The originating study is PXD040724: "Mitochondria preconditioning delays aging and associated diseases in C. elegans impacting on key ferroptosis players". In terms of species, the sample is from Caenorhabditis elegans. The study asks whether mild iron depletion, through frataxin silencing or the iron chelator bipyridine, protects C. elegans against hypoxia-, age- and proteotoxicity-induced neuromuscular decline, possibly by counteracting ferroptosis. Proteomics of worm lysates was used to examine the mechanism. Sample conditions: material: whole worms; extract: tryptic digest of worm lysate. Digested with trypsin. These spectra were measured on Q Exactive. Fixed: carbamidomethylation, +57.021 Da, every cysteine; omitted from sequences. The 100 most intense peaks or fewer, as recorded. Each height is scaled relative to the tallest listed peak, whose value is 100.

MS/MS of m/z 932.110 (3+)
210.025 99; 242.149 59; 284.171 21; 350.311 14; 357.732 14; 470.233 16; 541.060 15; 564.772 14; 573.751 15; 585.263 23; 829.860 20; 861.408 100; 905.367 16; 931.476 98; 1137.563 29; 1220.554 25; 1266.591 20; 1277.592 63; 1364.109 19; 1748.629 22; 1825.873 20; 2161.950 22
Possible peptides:
1. LQLENEDKPEQGFEYIYIDGEHK	90%
Modifications: none; Molecular formula: C125H184N30O43; Calculated mass: 2793.3134 Da; Backbone bonds with an ion: 8 of 22; Source protein: Acetyl-CoA carboxylase (pod-2, H2L0M0); Location: 1606-1628; Protein's organism: Caenorhabditis elegans; Precursor neutral mass: 2793.308 Da; Order not fixed by the main ion series: L1-Q2, E4-F13, Y15-I16, Y17-I18, G20-E21, H22-K23
Marked peaks:
284.17  y2 +HK
470.23  y4 +GE
585.26  y5 +D
861.41  y7 +YI
1137.56  y9 +YI
1266.59  y10 +E
1220.55  y20 2+
242.15  b2 +LQ